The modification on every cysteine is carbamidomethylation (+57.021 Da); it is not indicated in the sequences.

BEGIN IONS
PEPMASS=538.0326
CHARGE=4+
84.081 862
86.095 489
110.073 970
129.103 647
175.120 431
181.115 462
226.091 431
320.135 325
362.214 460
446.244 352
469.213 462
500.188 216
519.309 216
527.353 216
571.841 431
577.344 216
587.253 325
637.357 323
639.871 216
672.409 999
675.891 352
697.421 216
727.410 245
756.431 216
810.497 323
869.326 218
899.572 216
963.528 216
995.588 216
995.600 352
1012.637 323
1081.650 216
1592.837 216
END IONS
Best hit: KNENAQDAHEAIRPTSVLR
Reliability: probable
Elemental formula: C89H149N31O31 | Bonds covered: 5 of 18 | Protein: DNA topoisomerase 1 (topA, P39814)
Interpreted peaks: 672.409: y6, 110.073: Imm-H, 84.081: Imm-K-NH3, 86.095: Imm-L/I, 469.213: b4-NH3, 175.120: y1, 995.600: y9-NH3, 810.497: y7-H2O, 1012.637: y9, 639.871: y11²⁺, 1592.837: y14

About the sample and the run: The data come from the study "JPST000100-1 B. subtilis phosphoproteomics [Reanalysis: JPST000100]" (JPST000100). Sample species: Bacillus subtilis. The sample: extract: phosphopeptide enrichment. Enzymatic digestion was performed using trypsin. Run on TripleTOF 5600.